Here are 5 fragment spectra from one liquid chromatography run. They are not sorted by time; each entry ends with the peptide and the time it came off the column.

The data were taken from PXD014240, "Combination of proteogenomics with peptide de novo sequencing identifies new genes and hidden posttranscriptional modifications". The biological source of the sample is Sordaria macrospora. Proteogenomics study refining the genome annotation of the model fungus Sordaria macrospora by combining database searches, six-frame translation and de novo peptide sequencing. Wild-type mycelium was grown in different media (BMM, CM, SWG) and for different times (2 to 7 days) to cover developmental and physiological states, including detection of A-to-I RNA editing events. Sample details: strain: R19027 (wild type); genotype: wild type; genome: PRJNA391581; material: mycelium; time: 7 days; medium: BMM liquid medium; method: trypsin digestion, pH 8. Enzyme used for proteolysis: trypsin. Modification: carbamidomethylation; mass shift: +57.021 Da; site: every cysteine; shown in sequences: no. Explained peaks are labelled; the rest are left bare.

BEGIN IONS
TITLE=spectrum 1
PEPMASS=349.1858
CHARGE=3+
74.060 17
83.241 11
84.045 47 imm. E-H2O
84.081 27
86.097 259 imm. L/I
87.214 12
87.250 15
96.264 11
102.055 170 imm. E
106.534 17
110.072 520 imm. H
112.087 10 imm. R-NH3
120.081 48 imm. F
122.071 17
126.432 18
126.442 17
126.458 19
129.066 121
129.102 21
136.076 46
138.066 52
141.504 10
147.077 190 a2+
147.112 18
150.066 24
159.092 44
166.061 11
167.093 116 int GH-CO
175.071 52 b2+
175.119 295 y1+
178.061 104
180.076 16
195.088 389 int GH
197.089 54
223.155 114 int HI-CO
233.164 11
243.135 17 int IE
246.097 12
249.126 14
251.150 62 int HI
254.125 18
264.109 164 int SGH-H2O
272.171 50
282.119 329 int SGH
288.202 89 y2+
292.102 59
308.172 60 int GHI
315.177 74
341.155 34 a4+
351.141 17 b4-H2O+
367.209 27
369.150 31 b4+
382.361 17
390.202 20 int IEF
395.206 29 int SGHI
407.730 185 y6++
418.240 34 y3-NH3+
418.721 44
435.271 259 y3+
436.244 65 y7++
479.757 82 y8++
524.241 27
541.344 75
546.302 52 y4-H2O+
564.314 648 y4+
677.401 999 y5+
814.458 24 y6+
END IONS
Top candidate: SSGHIEFLR
Conf.: 99%
RT (min): 23.1

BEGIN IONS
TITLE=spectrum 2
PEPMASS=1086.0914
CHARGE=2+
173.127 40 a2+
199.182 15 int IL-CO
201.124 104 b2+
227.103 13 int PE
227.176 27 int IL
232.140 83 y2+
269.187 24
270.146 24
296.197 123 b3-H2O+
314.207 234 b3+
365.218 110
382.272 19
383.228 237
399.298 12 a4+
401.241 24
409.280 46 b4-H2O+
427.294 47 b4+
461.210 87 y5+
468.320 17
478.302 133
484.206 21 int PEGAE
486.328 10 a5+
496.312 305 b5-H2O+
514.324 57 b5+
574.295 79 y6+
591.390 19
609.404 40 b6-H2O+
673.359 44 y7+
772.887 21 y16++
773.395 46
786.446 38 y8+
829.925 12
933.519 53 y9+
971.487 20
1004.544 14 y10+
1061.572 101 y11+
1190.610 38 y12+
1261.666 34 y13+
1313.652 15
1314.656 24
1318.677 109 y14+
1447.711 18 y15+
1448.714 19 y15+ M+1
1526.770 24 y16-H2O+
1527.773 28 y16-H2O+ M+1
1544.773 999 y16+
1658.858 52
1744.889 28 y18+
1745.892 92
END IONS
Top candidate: SILLSIPEGAEGAFLVIGGDGR
Conf.: 99%
RT (min): 102.0

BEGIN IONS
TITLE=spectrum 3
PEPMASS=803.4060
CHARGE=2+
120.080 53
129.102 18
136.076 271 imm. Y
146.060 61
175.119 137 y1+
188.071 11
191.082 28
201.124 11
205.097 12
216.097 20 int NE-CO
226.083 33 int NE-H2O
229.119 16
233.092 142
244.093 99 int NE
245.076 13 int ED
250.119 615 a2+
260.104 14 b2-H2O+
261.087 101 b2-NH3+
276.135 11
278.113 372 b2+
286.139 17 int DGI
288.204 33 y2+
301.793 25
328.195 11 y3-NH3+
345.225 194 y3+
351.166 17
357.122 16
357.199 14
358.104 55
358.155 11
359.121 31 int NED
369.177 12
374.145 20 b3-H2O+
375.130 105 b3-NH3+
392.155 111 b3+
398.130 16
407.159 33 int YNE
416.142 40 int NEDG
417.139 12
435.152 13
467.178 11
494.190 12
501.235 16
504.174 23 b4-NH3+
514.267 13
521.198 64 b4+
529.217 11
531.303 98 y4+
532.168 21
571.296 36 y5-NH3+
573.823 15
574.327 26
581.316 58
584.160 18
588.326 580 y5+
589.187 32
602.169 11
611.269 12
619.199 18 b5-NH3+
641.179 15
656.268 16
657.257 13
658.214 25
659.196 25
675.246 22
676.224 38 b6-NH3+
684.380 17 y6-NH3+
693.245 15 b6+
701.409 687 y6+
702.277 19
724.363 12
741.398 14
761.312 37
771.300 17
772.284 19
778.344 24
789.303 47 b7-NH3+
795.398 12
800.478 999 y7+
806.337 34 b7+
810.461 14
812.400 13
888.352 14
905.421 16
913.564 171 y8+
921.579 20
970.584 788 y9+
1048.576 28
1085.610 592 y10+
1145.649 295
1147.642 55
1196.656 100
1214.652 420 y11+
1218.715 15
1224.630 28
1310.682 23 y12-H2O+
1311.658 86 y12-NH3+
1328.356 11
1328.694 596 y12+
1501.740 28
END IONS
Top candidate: NYNEDGIVLGWGLR
Conf.: 99%
RT (min): 73.5

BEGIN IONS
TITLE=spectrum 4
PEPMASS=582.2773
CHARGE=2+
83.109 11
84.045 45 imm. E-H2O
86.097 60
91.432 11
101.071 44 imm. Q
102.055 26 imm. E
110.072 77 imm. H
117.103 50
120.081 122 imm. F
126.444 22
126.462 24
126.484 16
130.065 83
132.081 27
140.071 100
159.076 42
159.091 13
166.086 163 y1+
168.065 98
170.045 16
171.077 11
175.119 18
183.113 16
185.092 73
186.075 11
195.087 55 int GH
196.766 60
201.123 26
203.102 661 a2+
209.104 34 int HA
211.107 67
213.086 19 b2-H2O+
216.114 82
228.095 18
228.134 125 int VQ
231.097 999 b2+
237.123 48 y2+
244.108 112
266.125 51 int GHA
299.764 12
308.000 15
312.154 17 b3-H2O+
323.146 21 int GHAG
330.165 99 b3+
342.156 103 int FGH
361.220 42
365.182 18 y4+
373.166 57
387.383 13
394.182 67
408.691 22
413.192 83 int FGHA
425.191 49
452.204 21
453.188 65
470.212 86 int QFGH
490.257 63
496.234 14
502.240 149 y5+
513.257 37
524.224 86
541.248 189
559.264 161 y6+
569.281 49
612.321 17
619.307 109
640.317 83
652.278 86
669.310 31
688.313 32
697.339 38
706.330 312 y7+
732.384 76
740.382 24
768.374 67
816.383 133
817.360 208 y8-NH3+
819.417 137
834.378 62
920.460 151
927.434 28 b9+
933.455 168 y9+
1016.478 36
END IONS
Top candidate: TEVQFGHAGAF
Conf.: 99%
RT (min): 41.8

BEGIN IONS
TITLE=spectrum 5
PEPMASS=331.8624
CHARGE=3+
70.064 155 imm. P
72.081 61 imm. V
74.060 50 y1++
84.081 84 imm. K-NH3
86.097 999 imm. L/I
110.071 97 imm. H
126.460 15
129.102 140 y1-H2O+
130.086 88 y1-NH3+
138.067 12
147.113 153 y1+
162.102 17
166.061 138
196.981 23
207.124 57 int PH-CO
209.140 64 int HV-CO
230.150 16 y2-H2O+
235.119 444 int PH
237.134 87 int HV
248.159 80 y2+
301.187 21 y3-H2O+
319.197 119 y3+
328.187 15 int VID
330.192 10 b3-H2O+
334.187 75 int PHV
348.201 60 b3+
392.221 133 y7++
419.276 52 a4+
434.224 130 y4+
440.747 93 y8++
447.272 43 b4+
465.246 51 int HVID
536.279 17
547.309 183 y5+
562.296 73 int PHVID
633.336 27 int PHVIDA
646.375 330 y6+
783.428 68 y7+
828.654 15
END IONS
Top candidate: LPHVIDATK
Conf.: 99%
RT (min): 19.4